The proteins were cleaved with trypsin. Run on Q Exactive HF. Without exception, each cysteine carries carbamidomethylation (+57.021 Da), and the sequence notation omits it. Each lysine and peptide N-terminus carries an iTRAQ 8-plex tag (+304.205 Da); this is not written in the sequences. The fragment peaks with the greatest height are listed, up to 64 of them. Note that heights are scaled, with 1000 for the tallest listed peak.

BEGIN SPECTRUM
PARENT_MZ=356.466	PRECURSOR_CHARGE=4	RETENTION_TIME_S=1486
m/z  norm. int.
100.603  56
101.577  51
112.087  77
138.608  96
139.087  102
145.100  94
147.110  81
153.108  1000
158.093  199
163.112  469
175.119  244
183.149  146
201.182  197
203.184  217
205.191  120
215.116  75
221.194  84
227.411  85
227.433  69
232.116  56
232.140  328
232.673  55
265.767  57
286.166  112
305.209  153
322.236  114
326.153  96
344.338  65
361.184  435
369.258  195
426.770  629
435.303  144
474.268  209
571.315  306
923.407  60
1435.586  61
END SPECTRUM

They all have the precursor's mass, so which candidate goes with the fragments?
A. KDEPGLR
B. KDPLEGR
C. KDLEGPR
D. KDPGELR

Answer: B

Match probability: 99%
Peaks accounted for: 175.119 is y1 +R, 232.140 is y2 +G, 361.184 is y3 +E, 474.268 is y4 +L, 571.315 is y5 +P, 286.166 is y5^2+, 369.258 is b1^2+ +K, 426.770 is b2^2+ +D, 158.093 is y1-17, 215.116 is y2-17, 112.087 is imm R-17